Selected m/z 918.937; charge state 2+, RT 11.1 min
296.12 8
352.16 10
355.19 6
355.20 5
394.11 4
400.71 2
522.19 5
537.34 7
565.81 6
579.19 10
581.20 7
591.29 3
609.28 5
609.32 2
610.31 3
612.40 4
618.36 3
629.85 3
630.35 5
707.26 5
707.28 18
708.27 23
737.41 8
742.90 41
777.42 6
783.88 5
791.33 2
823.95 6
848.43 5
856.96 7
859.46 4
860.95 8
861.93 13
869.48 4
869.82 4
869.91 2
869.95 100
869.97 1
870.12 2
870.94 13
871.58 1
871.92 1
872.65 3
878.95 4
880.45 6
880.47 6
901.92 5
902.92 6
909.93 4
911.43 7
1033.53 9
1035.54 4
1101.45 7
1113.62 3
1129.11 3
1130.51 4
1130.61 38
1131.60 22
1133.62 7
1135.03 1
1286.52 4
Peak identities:
- 869.95: parent-H3PO4++
- 742.90: y14++
- 1130.61: y11
- 707.28: b6
- 352.16: b4-H3PO4
- 579.19: b5
- 1101.45: b10
- 537.34: y4
- 777.42: y15-H3PO4++
- 565.81: y11++
- 522.19: internal S[Phospho]PEK
- 355.20: internal PEK
- 394.11: internal S[Phospho]PE
- 909.93: parent-H2O++
- 629.85: y12++
Candidates, best first: {"ANS[Phospho]PEKPPEAGAAHKPR": "90%"}
Formula: C75H122N25O27P | Share of listed intensity explained: 51% | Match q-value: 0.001 | Observed mass: 1835.859 Da | Residues the ladder does not order: A1-S3, P4-E5, P7-A10, G11-A13, H14-R17

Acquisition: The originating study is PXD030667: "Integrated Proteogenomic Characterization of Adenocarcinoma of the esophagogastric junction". Source species: Homo sapiens. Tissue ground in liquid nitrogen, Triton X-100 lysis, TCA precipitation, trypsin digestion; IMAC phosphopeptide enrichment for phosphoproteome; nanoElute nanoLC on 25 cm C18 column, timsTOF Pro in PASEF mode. The sample was digested using trypsin.